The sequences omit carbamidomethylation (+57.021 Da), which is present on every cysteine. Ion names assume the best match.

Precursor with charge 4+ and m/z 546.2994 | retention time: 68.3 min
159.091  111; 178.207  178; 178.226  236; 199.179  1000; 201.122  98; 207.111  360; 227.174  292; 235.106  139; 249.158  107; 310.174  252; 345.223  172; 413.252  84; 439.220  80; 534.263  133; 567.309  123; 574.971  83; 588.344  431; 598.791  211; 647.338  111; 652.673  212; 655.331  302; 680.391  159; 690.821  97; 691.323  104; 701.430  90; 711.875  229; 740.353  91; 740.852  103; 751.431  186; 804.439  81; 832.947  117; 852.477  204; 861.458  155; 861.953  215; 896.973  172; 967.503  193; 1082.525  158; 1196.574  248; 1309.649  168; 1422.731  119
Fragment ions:
y2	310.17
y3	439.22
y4	567.31
y5	680.39
y6	751.43
y7	852.48
y8	967.50
y9	1082.53
y10	1196.57
y10++	598.79
y11	1309.65
y11++	655.33
y12	1422.73
y12++	711.88
y13++	832.95
y14++	861.46
y15++	896.97
y16+++	652.67
b2	227.17
a2	199.18
int. YA-CO	207.11
int. YA	235.11
int. GK[+114.0429]I	413.25
int. YAGK[+114.0429]	534.26
y14++ iso1	861.95
Potential peptides:
1. LIYAGK[+114.0429]ILNDDTALKEYK - 0.99
Mods: a diglycine remnant of ubiquitin on K6
Mass error: +0.2 ppm
Bond coverage: 15 of 17
Protein: UV excision repair protein RAD23 homolog B (RAD23B, P54727)
Protein positions: 46-63
Measured neutral mass: 2181.168 Da

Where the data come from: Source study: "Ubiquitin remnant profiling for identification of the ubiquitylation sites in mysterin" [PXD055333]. The origin of the sample is Homo sapiens. The sample: strain: HEK293T; material: cells; genotype: mysterin ATPase mutant (K2426A/K2775A) overexpression; extract: K-ε-GG ubiquitin remnant peptide enrichment. Digested with trypsin. Peptides were fragmented with HCD and the spectra were recorded on Orbitrap Fusion Lumos.